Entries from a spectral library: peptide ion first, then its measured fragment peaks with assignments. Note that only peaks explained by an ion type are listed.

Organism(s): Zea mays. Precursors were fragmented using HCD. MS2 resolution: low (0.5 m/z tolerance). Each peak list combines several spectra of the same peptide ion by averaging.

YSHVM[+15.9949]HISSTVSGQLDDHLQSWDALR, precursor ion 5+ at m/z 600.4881
159.08 45 Imm-W
175.14 50 y1
359.29 80 y3
442.94 33 b7 2+
474.36 72 y4
475.33 26 y4 isotope
477.47 29 b8-H2O 2+
486.46 93 b8 2+
530.13 33 b9 2+
580.33 29 b10 2+
660.48 29 y5
678.61 68 y11 2+
735.17 100 y12 2+
747.48 80 y6
748.49 36 y6 isotope
771.42 36 b6
827.72 31 y14 2+
858.52 31 y7-NH3
871.18 25 y15 2+ or b16-H2O 2+
875.52 77 y7
876.53 42 y7 isotope
988.64 59 y8
989.63 39 y8 isotope
Probability correct: 99%

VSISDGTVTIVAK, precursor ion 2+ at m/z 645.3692
147.11 13 y1
159.11 24 a2
169.11 8 b2-H2O
187.15 28 b2
201.18 23 y2-NH3
218.24 15 y2
282.19 20 b3-H2O
317.27 17 y3
430.34 10 y4
531.42 20 y5
543.36 8 y11-H2O 2+
630.53 12 y6
731.55 11 y7
788.58 33 y8
789.56 12 y8 isotope
903.61 36 y9
904.56 10 y9 isotope
972.62 14 y10-H2O
990.58 100 y10
991.60 31 y10 isotope
1103.72 17 y11
1190.73 11 y12
Probability correct: 99%